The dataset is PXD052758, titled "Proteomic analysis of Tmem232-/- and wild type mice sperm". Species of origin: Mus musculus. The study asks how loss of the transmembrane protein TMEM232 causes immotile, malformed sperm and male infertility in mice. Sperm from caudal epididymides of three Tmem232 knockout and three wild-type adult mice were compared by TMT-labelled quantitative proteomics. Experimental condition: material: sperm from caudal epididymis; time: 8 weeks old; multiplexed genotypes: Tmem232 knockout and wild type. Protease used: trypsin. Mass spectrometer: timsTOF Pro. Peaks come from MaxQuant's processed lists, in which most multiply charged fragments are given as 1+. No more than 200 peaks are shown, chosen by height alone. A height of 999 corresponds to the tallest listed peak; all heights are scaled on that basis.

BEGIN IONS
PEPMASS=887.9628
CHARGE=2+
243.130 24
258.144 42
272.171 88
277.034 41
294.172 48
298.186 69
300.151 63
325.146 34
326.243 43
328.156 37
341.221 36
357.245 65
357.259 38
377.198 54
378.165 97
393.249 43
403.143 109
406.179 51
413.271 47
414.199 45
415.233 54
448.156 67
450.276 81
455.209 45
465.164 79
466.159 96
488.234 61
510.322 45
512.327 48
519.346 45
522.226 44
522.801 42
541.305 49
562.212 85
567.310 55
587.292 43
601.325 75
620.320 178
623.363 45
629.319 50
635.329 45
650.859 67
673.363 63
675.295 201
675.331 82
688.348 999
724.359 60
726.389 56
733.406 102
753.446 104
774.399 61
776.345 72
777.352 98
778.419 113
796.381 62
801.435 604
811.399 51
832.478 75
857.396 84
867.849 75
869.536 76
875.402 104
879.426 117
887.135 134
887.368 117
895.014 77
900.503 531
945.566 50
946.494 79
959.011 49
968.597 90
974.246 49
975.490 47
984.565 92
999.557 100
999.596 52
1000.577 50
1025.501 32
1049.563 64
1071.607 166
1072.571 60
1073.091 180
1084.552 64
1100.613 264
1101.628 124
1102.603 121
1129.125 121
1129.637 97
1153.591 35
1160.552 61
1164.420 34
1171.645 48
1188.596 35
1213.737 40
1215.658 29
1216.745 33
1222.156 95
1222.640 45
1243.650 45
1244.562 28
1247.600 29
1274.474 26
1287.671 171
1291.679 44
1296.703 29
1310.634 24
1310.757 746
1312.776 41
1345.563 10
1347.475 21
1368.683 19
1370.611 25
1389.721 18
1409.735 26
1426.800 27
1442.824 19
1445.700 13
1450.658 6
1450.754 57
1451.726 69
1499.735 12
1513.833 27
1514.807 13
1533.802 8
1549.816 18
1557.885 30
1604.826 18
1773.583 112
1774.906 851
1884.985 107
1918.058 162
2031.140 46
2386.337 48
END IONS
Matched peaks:
* 688.348 = y6
* 801.435 = y7 +L
* 900.503 = y8 +V
* 999.557 = y9 +V
* 1100.613 = y10 +T
* 1310.757 = y12 +PI
* 465.164 = b4
* 562.212 = b5 +P
* 675.295 = b6 +I
* 776.345 = b7 +T
* 875.402 = b8 +V
* 857.396 = b8-H2O
* 879.426 = precursor-NH3^2
* 1774.906 = precursor
* 413.271 = internal ITVV
* 455.209 = internal PEEV
* 510.322 = internal PITVV
Sequences that fit:
1. FDSDPITVVLPEEVSK - good, 90%
Error: +4.2 ppm; Explained intensity: 42%; Bond coverage: 7 of 15; Measured neutral mass: 1773.911 Da; Order taken from the database: F1-D4, P11-K16